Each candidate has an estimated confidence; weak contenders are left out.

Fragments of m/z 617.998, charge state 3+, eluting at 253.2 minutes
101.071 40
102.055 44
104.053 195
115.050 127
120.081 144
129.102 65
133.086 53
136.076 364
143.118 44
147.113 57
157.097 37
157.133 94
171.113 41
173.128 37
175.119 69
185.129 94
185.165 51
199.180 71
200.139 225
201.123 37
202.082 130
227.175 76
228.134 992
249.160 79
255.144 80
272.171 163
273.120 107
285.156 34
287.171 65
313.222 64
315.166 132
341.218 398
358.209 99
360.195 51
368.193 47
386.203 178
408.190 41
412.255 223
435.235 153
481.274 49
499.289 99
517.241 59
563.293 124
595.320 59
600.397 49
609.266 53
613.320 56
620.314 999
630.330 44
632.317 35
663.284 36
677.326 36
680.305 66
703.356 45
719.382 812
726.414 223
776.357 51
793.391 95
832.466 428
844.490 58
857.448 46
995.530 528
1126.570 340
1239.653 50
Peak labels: 175.119 is y1+ +R, 272.171 is y2+ +P, 435.235 is y3+ +Y, 563.293 is y4+ +Q, 620.314 is y5+ +G, 719.382 is y6+ +V, 360.195 is y6++, 832.466 is y7+ +I, 995.530 is y8+ +Y, 1126.570 is y9+ +M, 1239.653 is y10+ +I, 115.050 is b1+ +[+43.0058]-A, 228.134 is b2+ +I, 341.218 is b3+ +I, 412.255 is b4+ +A, 499.289 is b5+ +S, 726.414 is b7+ +NI, 857.448 is b8+ +M, 255.144 is y2-NH3+, 481.274 is b5-H2O+, 595.320 is b6-H2O+, 200.139 is a2+, 313.222 is a3+, 129.102 is int. VG-CO, 157.097 is int. VG, 157.133 is int. IA-CO, 185.129 is int. IA, 199.180 is int. II-CO, 202.082 is int. SN, 227.175 is int. II, 273.120 is int. ASN, 285.156 is int. VGQ, 315.166 is int. SNI, 386.203 is int. IASN, 101.071 is imm(Q), 104.053 is imm(M), 136.076 is imm(Y)
Peptide matches: {"[+43.0058]-AIIASNIMYIVGQYPR": "99%"}
Mods: carbamylation on the N-terminus | Calculated monoisotopic mass: 1850.9713 Da | Bonds covered: 15 of 15 | Protein: Exportin-1 (XPO1, O14980) | Residues: 538-553 | Taxon: Homo sapiens | Residues the ladder does not order: none

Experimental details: Derived from Homo sapiens. Sample conditions: material: cell line; strain: 59M. The digestion used trypsin. For these spectra the fragmentation method was HCD.